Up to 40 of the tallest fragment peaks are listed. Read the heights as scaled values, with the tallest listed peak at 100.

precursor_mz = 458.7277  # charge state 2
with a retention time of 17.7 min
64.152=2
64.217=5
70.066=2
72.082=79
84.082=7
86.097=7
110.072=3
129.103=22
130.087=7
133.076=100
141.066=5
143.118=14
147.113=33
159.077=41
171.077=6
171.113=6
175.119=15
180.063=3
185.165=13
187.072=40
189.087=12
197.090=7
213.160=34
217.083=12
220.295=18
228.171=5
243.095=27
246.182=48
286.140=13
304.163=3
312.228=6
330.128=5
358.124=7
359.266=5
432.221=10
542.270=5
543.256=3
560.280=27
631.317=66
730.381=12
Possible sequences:
1) DAVAQQER - very high, 99%
Modified residues: none | Precursor mass error: -0.2 ppm | Explained intensity: 45% | Bonds covered: 6 of 7 | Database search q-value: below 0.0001 | Organism: Drosophila melanogaster | Precursor neutral mass: 915.441 Da | Residues the ladder does not order: D1-A2
Fragment ions:
175.119: y1
304.163: y2
432.221: y3
560.280: y4
631.317: y5
730.381: y6
187.072: b2
286.140: b3
542.270: y4-H2O
543.256: y4-NH3
159.077: a2
143.118: AV-CO internal
171.113: AV internal
72.082: Imm-V

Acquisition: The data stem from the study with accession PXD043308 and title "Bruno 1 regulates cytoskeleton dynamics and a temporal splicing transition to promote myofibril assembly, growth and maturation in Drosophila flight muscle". Source species: Drosophila melanogaster. Experimental condition: material: flight muscle. Peptides were produced with trypsin as the protease. Data were collected with HCD fragmentation on Q Exactive HF.